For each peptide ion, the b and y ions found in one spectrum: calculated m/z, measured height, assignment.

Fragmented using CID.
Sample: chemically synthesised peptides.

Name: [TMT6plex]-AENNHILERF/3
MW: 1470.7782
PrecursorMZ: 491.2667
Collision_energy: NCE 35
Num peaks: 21
166.086 60 y1
301.207 40 b1
322.187 110 y2
339.203 10 y5++
398.201 769 b5++
407.732 150 y6++
430.250 170 b2
451.230 130 y3
454.743 509 b6++
464.754 60 y7++
511.285 50 b7++
521.775 10 y8++
544.293 50 b3
564.314 999 y4
575.806 80 b8++
586.296 30 y9++
653.857 100 b9++
658.336 549 b4
677.398 470 y5
795.395 90 b5
814.457 20 y6

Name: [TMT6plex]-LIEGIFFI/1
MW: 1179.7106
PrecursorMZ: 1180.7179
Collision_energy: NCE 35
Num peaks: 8
343.254 50 b1
456.338 120 b2
585.381 300 b3
642.402 490 b4
755.486 879 b5
838.471 20 y7
902.555 999 b6
1049.623 989 b7

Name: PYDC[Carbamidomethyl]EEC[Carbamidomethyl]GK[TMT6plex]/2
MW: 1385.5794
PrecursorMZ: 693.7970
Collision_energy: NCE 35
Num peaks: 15
261.123 90 b2
376.276 549 y1
433.297 719 y2
536.181 170 b4
563.739 80 y7++
593.328 999 y3
645.271 260 y8++
665.224 440 b5
722.370 829 y4
794.266 340 b6
851.413 380 y5
954.297 170 b7
1011.444 350 y6
1126.471 569 y7
1289.534 60 y8

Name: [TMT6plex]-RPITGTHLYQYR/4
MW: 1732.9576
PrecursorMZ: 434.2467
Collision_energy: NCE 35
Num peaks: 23
175.119 20 y1
193.639 10 b1++
315.156 20 y4++
331.533 220 b7+++
338.182 60 y2
369.228 130 b8+++
371.698 80 y5++
377.742 20 b5++
386.271 20 b1
423.582 120 b9+++
428.266 100 b6++
450.238 20 y11+++
466.241 440 y3
483.324 130 b2
490.751 10 y7++
496.796 999 b7++
520.623 20 b11+++
553.338 190 b8++
569.786 40 y9++
629.304 500 y4
634.869 10 b9++
742.388 100 y5
855.525 20 b6

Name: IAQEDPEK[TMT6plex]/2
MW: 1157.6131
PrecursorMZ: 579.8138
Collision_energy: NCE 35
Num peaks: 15
185.128 10 b2
313.187 80 b3
359.203 20 y4++
376.276 90 y1
442.230 140 b4
487.753 360 y6++
505.318 30 y2
523.272 100 y7++
557.257 699 b5
602.371 999 y3
654.309 10 b6
717.398 250 y4
783.352 30 b7
846.441 190 y5
974.499 10 y6

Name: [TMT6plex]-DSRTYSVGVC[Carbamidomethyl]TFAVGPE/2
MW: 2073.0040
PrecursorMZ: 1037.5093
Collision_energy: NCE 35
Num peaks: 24
345.197 50 b1
401.203 10 y4
597.819 20 b9++
677.835 40 b10++
728.359 90 b11++
801.893 320 b12++
821.898 20 y15++
837.411 999 b13++
852.441 40 b5
865.414 10 y16++
886.946 799 b14++
915.456 460 b15++
939.473 40 b6
963.983 80 b16++
979.455 10 y9
1095.563 20 b8
1194.632 90 b9
1354.662 10 b10
1455.710 10 b11
1602.778 40 b12
1673.815 50 b13
1729.821 80 y16
1772.884 40 b14
1829.905 40 b15

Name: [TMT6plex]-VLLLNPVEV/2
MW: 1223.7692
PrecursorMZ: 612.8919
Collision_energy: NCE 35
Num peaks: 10
247.129 150 y2
329.239 50 b1
442.323 50 b2
443.250 500 y4
557.293 250 y5
668.491 300 b4
782.534 999 b5
783.461 400 y7
896.545 50 y8
978.655 650 b7

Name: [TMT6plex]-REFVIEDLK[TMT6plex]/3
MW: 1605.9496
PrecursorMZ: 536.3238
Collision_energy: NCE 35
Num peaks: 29
193.639 20 b1++
245.184 30 y2++
258.161 80 b2++
331.695 100 b3++
367.218 230 y4++
376.276 410 y1
381.229 140 b4++
386.271 30 b1
423.760 170 y5++
437.771 300 b5++
473.295 40 y6++
489.360 789 y2
502.292 689 b6++
515.314 300 b2
546.829 20 y7++
559.806 999 b7++
604.387 470 y3
611.350 50 y8++
616.348 140 b8++
662.382 100 b3
733.429 310 y4
761.451 110 b4
846.513 90 y5
874.535 60 b5
945.582 10 y6
1003.577 20 b6
1092.650 20 y7
1118.604 40 b7
1231.688 10 b8